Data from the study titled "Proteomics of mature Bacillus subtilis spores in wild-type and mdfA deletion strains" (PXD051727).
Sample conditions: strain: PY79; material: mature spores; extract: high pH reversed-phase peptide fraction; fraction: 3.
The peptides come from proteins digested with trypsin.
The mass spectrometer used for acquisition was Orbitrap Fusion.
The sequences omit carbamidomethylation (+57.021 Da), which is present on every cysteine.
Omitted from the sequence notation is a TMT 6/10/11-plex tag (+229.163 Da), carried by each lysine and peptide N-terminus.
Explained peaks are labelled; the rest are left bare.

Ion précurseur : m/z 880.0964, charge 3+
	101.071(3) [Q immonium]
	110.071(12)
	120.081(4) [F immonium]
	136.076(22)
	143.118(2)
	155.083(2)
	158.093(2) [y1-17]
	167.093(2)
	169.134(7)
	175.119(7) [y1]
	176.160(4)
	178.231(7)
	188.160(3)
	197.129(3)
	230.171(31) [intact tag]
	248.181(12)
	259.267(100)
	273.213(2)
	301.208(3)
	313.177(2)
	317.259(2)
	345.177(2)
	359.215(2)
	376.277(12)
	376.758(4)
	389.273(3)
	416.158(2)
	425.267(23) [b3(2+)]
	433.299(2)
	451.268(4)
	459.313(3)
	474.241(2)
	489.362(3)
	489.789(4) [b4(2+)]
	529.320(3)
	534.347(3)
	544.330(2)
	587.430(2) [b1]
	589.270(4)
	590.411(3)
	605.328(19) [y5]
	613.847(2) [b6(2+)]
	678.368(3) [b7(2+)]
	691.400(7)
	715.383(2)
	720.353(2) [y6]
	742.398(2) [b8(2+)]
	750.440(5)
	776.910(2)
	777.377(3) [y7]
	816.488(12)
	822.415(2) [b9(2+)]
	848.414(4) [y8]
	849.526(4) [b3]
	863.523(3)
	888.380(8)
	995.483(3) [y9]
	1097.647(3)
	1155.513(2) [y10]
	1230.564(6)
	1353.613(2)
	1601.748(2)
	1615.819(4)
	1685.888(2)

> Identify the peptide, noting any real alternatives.
* KFN[+0.9840]EFTEQCFAGN[+0.9840]SLTER, near certain, 98%

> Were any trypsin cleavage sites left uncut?
The sequence shows 1: after K1.

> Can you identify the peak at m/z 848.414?
The signal at m/z 848.414 corresponds to y8, namely the last 8 residues (AGNSLTER), charge 1+.

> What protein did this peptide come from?
Uncharacterized protein YurZ (yurZ, O32166), residues 37 to 54.